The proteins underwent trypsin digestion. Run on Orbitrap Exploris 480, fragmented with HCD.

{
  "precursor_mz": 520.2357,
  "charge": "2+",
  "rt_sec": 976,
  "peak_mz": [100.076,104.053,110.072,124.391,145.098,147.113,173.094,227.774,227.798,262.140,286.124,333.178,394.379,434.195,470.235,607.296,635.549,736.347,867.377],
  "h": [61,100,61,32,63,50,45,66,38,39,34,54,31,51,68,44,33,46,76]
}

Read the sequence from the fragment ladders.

The 2+ precursor ion, m/z 520.2357, has neutral mass 1038.457 Da.

y ions in order from the C-terminus, measured from water plus a proton (19.018):
y1 147.113: +128.095 = K
y2 262.140: +115.027 = D
y3 333.178: +71.038 = A
y4 470.235: +137.057 = H
y5 607.296: +137.061 = H
y6 736.347: +129.051 = E
y7 867.377: +131.030 = M
The whole peptide (MH+) lies 172.09 above the last y ion, matching maybe A + T; order not shown

The steps fix [172.09 Da]MEHHADK, where a mass stands for residues that they leave open.

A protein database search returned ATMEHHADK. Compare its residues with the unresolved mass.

Gap 172.09 -> AT (172.085)
Total: 1038.455 Da calculated, 1038.457 Da from the precursor.

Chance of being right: 99%
Fragment matches: {"104.053": "Imm-M", "867.377": "y7", "470.235": "y4", "145.098": "a2", "110.072": "Imm-H", "333.178": "y3", "434.195": "y7 2+", "147.113": "y1", "736.347": "y6", "173.094": "b2", "607.296": "y5", "262.140": "y2", "286.124": "b3-H2O"}